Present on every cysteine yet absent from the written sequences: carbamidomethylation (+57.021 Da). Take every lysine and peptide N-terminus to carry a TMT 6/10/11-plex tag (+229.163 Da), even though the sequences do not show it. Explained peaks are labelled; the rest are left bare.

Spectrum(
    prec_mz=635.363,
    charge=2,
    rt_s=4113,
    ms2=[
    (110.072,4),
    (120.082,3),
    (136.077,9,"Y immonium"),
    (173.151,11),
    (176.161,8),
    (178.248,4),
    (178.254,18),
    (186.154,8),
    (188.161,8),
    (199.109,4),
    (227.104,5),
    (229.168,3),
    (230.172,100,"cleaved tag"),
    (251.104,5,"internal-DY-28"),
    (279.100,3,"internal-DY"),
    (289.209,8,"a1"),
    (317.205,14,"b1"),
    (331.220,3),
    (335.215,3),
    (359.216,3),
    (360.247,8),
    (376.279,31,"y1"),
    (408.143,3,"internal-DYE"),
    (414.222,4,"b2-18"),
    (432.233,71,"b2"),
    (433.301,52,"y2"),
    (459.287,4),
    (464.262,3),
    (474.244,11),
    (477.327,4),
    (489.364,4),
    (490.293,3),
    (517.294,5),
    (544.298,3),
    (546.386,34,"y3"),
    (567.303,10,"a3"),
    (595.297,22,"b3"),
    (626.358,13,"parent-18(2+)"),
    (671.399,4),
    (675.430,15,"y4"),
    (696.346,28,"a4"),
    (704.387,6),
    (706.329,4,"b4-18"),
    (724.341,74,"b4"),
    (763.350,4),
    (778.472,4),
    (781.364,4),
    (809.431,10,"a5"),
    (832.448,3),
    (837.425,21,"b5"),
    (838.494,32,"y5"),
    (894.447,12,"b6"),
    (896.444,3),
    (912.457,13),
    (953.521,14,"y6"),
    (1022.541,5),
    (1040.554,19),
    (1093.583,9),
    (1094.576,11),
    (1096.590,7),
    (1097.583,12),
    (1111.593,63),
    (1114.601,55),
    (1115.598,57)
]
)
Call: SDYEIGK
Est. probability: 99%
Other candidates: none close
Theoretical neutral mass: 1268.7018 Da | Protein match: Transcriptional regulator, XRE family (Dhaf_0599, B8FV19) | Residues: 31-37 | Peptide ends: one end was not made by the enzyme | Residues whose order the peaks leave open: none

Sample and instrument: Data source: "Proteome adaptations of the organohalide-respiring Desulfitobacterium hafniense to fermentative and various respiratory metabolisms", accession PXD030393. Species: Desulfitobacterium hafniense DCB-2. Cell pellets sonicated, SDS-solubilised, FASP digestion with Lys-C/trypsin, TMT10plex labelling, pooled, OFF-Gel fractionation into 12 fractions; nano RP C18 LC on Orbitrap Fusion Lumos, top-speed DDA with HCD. Sample details: strain: DCB-2; material: cells; extract: OFF-Gel peptide fraction; fraction: 01. Cleaved with trypsin. Acquisition details: instrument Orbitrap Fusion Lumos, fragmentation HCD.